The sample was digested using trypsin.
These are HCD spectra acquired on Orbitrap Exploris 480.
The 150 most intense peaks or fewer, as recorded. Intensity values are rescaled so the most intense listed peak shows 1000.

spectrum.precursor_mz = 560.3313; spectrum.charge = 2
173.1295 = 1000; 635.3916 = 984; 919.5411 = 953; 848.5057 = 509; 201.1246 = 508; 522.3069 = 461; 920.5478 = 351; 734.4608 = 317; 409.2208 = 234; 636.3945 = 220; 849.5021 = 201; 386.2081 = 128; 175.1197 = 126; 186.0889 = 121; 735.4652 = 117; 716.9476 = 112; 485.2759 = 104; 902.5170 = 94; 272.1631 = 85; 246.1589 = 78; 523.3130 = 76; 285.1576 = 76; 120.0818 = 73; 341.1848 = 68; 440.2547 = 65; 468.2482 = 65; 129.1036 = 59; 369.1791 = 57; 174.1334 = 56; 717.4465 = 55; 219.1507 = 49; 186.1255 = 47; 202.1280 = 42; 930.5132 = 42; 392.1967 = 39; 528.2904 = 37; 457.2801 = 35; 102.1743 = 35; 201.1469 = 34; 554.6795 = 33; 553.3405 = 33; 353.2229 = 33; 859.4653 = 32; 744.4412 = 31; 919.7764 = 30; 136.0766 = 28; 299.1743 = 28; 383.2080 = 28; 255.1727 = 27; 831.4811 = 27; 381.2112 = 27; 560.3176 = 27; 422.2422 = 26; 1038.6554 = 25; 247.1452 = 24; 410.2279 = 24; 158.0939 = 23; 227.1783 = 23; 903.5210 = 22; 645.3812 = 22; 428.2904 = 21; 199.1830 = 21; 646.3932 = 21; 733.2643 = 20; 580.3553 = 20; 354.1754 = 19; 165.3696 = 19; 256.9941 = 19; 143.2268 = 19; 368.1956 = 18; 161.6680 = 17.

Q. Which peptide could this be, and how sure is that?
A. SLANVLLYAR (very strong, 99%)

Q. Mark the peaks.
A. 136.0766 = immonium Y | 158.0939 = y1-NH3+ | 173.1295 = a2+ | 174.1334 = a2+ M+1 | 175.1197 = y1+ | 186.0889 = internal AN | 199.1830 = internal LL-CO | 201.1246 = b2+ | 202.1280 = b2+ M+1 | 227.1783 = internal LL | 246.1589 = y2+ | 272.1631 = b3+ | 285.1576 = internal ANV | 299.1743 = internal LAN | 368.1956 = b4-H2O+ | 369.1791 = b4-NH3+ | 386.2081 = b4+ | 392.1967 = y3-NH3+ | 409.2208 = y3+ | 410.2279 = y3+ M+1 | 457.2801 = a5+ | 468.2482 = b5-NH3+ | 485.2759 = b5+ | 522.3069 = y4+ | 523.3130 = y4+ M+1 | 580.3553 = b6-H2O+ | 635.3916 = y5+ | 636.3945 = y5+ M+1 | 734.4608 = y6+ | 735.4652 = y6+ M+1 | 831.4811 = y7-NH3+ | 848.5057 = y7+ | 849.5021 = y7+ M+1 | 902.5170 = y8-NH3+ | 903.5210 = y8-NH3+ M+1 | 919.5411 = y8+ | 920.5478 = y8+ M+1

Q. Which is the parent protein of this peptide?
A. Alpha/beta hydrolase (C3Y92_16170, A0A4V0YR61, Solidesulfovibrio carbinolicus), residues 153 to 162.